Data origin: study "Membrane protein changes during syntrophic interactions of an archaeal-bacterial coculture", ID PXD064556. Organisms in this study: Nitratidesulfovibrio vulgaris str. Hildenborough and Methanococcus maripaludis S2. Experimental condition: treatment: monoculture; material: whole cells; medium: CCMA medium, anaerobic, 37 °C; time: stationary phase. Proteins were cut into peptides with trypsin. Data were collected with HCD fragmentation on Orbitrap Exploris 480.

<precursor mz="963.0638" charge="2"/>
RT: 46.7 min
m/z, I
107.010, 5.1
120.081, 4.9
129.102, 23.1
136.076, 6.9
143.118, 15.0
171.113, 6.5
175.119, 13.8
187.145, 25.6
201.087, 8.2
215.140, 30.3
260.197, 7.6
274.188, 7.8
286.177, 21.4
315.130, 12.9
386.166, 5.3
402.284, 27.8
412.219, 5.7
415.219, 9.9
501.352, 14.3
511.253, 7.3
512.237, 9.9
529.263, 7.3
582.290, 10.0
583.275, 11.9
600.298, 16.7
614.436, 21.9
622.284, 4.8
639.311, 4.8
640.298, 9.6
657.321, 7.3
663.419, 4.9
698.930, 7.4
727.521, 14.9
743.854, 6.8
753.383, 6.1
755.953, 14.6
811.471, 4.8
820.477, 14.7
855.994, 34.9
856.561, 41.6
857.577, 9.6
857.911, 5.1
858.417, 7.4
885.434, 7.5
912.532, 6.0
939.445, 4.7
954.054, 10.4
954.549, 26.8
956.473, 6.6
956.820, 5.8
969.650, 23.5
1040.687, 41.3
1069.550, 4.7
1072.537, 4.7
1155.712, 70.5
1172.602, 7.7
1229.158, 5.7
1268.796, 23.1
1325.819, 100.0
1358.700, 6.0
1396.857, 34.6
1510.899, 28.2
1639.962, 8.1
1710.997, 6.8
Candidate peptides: {"TLAENAGLDAIEILVKVR": "99%"}
Modifications: none | Formula: C85H149N23O27 | Calculated mass: 1924.0993 Da | Error: +7.1 ppm | Share of listed intensity explained: 87% | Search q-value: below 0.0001
Marked peaks: 143.118 = internal-GL-CO; 171.113 = internal-GL; 175.119 = y1; 187.145 = a2; 201.087 = internal-AE; 215.140 = b2; 274.188 = y2; 286.177 = b3; 315.130 = internal-AEN; 386.166 = internal-AENA; 402.284 = y3; 415.219 = b4; 501.352 = y4; 511.253 = b5-H2O; 512.237 = b5-NH3; 529.263 = b5; 582.290 = b6-H2O; 583.275 = b6-NH3; 600.298 = b6; 614.436 = y5; 639.311 = b7-H2O; 640.298 = b7-NH3; 657.321 = b7; 663.419 = y12^2; 698.930 = y13^2; 727.521 = y6; 753.383 = b8-NH3; 755.953 = y14^2; 811.471 = y15-H2O^2; 820.477 = y15^2; 855.994 = y16^2; 856.561 = y7; 885.434 = b9; 912.532 = y17^2; 939.445 = b10-NH3; 954.054 = precursor-H2O^2; 954.549 = precursor-NH3^2; 956.473 = b10; 969.650 = y8; 1040.687 = y9; 1069.550 = b11; 1155.712 = y10; 1268.796 = y11; 1325.819 = y12; 1396.857 = y13; 1510.899 = y14; 1710.997 = y16